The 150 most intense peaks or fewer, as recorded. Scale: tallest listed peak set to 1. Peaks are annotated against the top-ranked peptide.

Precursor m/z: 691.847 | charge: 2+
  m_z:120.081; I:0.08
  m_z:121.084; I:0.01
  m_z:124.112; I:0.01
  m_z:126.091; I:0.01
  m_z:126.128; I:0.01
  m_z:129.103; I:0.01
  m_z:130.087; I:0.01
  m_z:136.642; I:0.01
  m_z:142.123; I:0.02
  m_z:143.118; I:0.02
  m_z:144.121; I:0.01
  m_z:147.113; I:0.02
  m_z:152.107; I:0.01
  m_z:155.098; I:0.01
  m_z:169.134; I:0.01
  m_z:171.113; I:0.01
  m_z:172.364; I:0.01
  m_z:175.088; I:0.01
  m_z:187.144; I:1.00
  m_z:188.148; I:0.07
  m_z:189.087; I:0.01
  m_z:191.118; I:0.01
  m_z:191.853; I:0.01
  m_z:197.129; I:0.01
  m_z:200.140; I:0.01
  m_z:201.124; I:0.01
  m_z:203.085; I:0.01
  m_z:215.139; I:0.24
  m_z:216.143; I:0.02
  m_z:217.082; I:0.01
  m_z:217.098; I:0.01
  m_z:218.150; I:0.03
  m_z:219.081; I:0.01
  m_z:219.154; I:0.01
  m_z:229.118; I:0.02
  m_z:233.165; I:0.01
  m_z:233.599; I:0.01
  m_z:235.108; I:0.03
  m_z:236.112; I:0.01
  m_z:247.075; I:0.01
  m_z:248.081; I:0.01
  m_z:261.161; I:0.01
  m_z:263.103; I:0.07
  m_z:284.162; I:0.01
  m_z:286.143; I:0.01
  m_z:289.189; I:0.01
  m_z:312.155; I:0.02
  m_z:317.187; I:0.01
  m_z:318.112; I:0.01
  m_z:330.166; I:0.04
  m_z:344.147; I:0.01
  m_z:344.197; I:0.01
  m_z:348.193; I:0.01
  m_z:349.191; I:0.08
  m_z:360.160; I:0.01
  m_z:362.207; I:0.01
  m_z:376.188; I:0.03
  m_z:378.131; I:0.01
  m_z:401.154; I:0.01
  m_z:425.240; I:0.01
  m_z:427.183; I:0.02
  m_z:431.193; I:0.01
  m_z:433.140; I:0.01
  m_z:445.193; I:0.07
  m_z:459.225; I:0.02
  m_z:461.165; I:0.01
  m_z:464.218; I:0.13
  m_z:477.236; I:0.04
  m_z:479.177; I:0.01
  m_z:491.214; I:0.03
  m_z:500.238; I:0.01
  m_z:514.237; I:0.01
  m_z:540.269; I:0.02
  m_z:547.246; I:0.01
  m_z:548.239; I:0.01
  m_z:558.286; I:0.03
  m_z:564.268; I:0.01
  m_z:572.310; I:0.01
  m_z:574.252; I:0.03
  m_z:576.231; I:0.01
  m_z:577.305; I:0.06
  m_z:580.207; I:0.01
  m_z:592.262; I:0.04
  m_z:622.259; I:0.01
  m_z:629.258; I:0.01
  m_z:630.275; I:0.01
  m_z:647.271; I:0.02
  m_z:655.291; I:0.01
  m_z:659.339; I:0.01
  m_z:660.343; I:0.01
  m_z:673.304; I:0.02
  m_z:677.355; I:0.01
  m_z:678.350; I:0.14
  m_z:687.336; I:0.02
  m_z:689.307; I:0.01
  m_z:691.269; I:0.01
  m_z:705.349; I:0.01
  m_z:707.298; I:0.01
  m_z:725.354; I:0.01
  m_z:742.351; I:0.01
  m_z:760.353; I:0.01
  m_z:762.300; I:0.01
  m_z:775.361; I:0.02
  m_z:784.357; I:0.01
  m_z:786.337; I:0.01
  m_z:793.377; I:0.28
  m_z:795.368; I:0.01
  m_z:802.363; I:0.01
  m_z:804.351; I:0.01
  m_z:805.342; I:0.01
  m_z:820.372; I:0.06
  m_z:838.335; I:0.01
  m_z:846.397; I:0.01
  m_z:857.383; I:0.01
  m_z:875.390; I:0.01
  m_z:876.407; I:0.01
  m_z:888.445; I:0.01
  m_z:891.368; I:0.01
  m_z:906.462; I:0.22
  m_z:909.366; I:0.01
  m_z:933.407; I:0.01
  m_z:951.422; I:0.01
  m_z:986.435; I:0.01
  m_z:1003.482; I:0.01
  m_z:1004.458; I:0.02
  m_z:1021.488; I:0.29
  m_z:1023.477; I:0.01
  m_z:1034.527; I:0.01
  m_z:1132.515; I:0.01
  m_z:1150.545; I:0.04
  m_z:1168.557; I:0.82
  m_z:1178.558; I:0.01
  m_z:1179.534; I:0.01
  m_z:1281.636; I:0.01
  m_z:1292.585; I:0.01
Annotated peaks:
m/z 147.113: y1
m/z 218.150: y2
m/z 349.191: y3
m/z 464.218: y4
m/z 577.305: y5
m/z 678.350: y6
m/z 793.377: y7
m/z 906.462: y8
m/z 1021.488: y9
m/z 1168.557: y10
m/z 1281.636: y11
m/z 215.139: b2
m/z 362.207: b3
m/z 477.236: b4
m/z 705.349: b6
m/z 129.103: y1-18
m/z 130.087: y1-17
m/z 200.140: y2-18
m/z 201.124: y2-17
m/z 660.343: y6-18
m/z 775.361: y7-18
m/z 888.445: y8-18
m/z 1003.482: y9-18
m/z 1004.458: y9-17
m/z 1150.545: y10-18
m/z 197.129: b2-18
m/z 344.197: b3-18
m/z 459.225: b4-18
m/z 572.310: b5-18
m/z 687.336: b6-18
m/z 187.144: a2
m/z 677.355: a6
m/z 175.088: int. MA-28
m/z 189.087: int. DT-28
m/z 203.085: int. MA
m/z 217.082: int. DT
m/z 219.081: int. DM-28
m/z 229.118: int. DI
m/z 233.165: int. IF-28
m/z 235.108: int. FD-28
m/z 247.075: int. DM
m/z 261.161: int. IF
m/z 263.103: int. FD
m/z 312.155: int. IDT-18
m/z 318.112: int. DMA
m/z 330.166: int. IDT
m/z 344.147: int. DID
m/z 360.160: int. IDM
m/z 376.188: int. IFD
m/z 445.193: int. DIDT
m/z 491.214: int. FDID
m/z 120.081: immonium F
m/z 121.084: immonium F M+1
m/z 188.148: a2 M+1
m/z 216.143: b2 M+1
m/z 219.154: y2 M+1
m/z 236.112: int. FD-28 M+1
m/z 248.081: int. DM M+1
What it could be:
1. TIFDIDTIDMAK (0.99)
Molecular formula: C61H99N13O21S | Calculated monoisotopic mass: 1381.6799 Da | Share of listed intensity explained: 88% | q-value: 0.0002 | Species: Trichoplusia ni | Order not shown by the fragments: none

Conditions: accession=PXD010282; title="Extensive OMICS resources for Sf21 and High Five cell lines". Organisms in this study: Spodoptera frugiperda and Trichoplusia ni. Conditions of this sample: strain: High Five; material: cells; extract: tryptic peptides, high pH reversed-phase prefractionated; method: MaxQuant Andromeda peak list, HCD FTMS. The proteins had been digested by trypsin. Charge deconvolution was applied to those fragments whose charge was readable.